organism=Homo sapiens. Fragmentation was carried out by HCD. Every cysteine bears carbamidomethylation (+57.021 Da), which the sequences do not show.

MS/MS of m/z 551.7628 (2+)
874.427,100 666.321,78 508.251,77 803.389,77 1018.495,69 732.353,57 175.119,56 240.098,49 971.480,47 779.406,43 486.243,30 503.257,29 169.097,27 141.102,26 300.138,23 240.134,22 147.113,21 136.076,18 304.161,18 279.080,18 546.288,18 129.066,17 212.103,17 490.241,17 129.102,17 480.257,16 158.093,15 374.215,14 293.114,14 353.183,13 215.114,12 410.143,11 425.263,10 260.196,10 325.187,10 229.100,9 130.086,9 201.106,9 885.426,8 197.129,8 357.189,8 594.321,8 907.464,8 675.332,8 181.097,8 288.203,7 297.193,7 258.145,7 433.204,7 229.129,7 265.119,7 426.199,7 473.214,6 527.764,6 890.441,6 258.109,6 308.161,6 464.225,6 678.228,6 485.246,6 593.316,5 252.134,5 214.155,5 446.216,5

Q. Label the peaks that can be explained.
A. 175.119 y1 +R | 304.161 y2 +E | 433.204 y3 +E | 546.288 y4 +L | 675.332 y5 +E | 732.353 y6 +G | 803.389 y7 +A | 874.427 y8 +A | 971.480 y9 +P | 486.243 y9^2+ | 229.100 b2 +MP | 300.138 b3 +A | 158.093 y1-17 | 201.106 a2 | 240.098 internal AGE-18 | 240.134 internal PAA | 258.109 internal AGE | 426.199 internal PAAGE

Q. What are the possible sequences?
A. MPAAGELEER (prob. 0.99)

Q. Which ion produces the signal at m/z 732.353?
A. The peak at m/z 732.353 is y6: the last 6 residues (GELEER), charge 1+.

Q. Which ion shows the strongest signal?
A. At m/z 874.427: y8, corresponding to the last 8 residues (AAGELEER), charge 1+.

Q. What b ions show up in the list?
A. b2 and b3.

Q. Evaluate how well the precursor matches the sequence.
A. The calculated m/z equals 551.7635; accordingly, the error equals -1.3 ppm.